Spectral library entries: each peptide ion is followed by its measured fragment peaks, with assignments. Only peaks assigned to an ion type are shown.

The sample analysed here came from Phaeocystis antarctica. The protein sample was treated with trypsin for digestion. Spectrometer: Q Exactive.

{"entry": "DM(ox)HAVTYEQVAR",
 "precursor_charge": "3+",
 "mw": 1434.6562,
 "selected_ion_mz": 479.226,
 "ions": [[101.071, 13, "immonium Q"], [102.055, 22, "immonium E"], [110.071, 34, "immonium H"], [112.087, 4, "immonium R-NH3"], [136.075, 100, "immonium Y"], [143.118, 5, "internal AV-CO"], [158.092, 9, "y1-NH3"], [171.112, 4, "internal AV"], [175.119, 38, "y1"], [209.104, 5, "internal HA"], [229.130, 9, "y2-NH3"], [237.122, 10, "internal TY-CO"], [246.155, 23, "y2"], [265.118, 6, "internal TY"], [293.112, 4, "internal YE"], [336.132, 4, "b3-CH4SO"], [345.224, 21, "y3"], [400.128, 11, "b3"], [407.167, 4, "b4-CH4SO"], [409.218, 3, "internal HAVT"], [443.170, 4, "a4"], [455.268, 5, "y4-H2O"], [456.257, 11, "y4-NH3"], [471.162, 16, "b4"], [473.282, 31, "y4"], [542.239, 3, "a5"], [570.230, 11, "b5"], [584.315, 10, "y5-H2O"], [602.324, 23, "y5"], [653.267, 11, "b6-H2O"], [671.282, 6, "b6"], [765.390, 8, "y6"], [816.330, 4, "b7-H2O"]]}
Assignment confidence: very high